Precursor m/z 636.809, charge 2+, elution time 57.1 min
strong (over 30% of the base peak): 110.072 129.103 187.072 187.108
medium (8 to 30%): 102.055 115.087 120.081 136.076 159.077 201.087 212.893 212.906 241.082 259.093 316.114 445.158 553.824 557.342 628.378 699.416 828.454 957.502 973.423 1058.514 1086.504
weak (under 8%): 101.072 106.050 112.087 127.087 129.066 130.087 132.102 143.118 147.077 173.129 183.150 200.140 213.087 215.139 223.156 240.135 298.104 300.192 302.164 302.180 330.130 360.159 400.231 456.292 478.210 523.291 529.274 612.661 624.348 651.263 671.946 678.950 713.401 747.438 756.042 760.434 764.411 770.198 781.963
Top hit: DAEEEAATRIPA
ID confidence: 99%
PTMs: none; Molecular formula: C52H85N15O22; Calculated mass: 1271.5994 Da; Explained intensity: 56%; Bond coverage: 9 of 11; Protein's organism: Homo sapiens; Precursor neutral mass: 1271.603 Da
Ion assignments: 187.108: y2, 300.192: y3, 456.292: y4, 557.342: y5, 628.378: y6, 699.416: y7, 828.454: y8, 957.502: y9, 187.072: b2, 316.114: b3, 445.158: b4, 973.423: b9, 1086.504: b10, 298.104: b3-H2O, 478.210: b9-H2O++, 159.077: a2, 1058.514: a10, 201.087: internal AE, 241.082: internal EE-H2O, 259.093: internal EE, 330.130: internal AEE, 400.231: internal AATR, 102.055: E immonium, 112.087: R-NH3 immonium

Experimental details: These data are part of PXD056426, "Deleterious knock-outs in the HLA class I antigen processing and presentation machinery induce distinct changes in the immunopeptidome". The analysed material came from Homo sapiens. Conditions of this sample: strain: HAP1; material: cultured cells; extract: HLA class I immunopeptides (W6/32 immunoprecipitation). A protease was not used on the sample before the peptides were measured. Instrument = Q Exactive HF; fragmentation = HCD.